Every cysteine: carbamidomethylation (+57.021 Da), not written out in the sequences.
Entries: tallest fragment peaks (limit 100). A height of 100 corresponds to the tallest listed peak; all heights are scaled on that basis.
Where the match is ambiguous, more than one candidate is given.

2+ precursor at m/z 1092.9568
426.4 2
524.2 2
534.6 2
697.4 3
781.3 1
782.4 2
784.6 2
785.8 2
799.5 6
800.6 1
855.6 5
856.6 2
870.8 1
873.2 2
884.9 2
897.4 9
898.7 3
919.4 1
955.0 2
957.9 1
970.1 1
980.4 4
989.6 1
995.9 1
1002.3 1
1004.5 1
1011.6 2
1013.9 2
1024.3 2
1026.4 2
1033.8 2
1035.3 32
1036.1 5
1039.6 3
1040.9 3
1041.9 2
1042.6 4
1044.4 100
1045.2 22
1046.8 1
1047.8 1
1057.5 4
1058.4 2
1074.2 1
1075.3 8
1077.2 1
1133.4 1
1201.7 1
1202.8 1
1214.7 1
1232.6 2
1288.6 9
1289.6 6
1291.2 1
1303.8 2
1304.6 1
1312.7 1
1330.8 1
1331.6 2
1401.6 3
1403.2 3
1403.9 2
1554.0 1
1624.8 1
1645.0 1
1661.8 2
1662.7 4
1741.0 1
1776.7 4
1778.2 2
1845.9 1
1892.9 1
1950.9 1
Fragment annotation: 697.4 [y7], 784.6 [y8 +S], 855.6 [y9 +A], 1288.6 [y13], 1661.8 [y16 +EED], 1776.7 [y17 +D], 897.4 [b7], 1401.6 [b12], 799.5 [b7-H3PO4], 1232.6 [b11-H3PO4], 1624.8 [b15-H3PO4], 1044.4 [precursor-H3PO4^2], 800.6 [b7-H3PO4+i], 856.6 [y9+i], 1289.6 [y13+i]
Peptide call: KLS(+79.97)DEEDSCSVASYATSGAK 0.99
Chemical formula: C85H138N23O40PS
Matched intensity: 49%
Cleavages seen: 6 of 19
Taxon: Arabidopsis thaliana
Measured neutral mass: 2183.899 Da

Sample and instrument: The biological source of the sample is Arabidopsis thaliana. Experimental condition: strain: Columbia-0; genotype: wild type; time: 10 d growth, 5 min treatment; medium: modified Murashige and Skoog liquid medium with 1% sucrose; extract: soluble fraction, phosphopeptides enriched by TiO2; fraction: SCX fraction 8. Mass spectrometer: LTQ Orbitrap. MS2 resolution: low (0.5 m/z tolerance).